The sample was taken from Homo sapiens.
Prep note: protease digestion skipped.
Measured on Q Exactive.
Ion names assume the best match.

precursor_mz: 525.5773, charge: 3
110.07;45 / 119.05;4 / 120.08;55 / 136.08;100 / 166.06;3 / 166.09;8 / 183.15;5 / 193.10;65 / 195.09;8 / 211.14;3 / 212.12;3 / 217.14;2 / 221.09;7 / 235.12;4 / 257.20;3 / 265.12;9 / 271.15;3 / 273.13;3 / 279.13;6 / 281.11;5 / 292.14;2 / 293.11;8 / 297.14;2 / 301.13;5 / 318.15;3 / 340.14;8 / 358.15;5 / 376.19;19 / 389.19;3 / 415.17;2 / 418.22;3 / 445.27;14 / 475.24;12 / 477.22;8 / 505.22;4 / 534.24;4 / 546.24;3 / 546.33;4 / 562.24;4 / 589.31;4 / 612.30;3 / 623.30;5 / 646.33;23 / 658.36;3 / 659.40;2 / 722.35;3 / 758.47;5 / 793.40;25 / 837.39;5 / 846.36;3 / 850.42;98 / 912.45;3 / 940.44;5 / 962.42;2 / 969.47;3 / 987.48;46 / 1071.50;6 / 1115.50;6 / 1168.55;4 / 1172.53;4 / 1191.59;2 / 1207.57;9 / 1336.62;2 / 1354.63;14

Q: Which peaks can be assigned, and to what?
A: 279.13 = y2 +PY; 376.19 = y3 +P; 589.31 = y5 +GR; 646.33 = y6 +G; 793.40 = y7 +F; 850.42 = y8 +G; 987.48 = y9 +H; 1207.57 = y11 +GY; 1354.63 = y12 +F; 221.09 = b2 +GY; 193.10 = a2; 195.09 = int. HG; 271.15 = int. GGR; 273.13 = int. YH-CO; 301.13 = int. YH; 358.15 = int. GYH; 415.17 = int. GYHG; 418.22 = int. FGGR; 505.22 = int. FGYH; 110.07 = imm(H); 120.08 = imm(F); 136.08 = imm(Y)

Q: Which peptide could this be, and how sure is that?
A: GYFGYHGFGGRPPY 0.99

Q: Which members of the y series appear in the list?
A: y2, y3, y5, y6, y7, y8, y9, y11 and y12.

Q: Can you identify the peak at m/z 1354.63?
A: The signal at m/z 1354.63 is annotated y12: the last 12 residues (FGYHGFGGRPPY), charge 1+.

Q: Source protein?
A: Enamelin (ENAM, Q9NRM1), residues 201 to 214.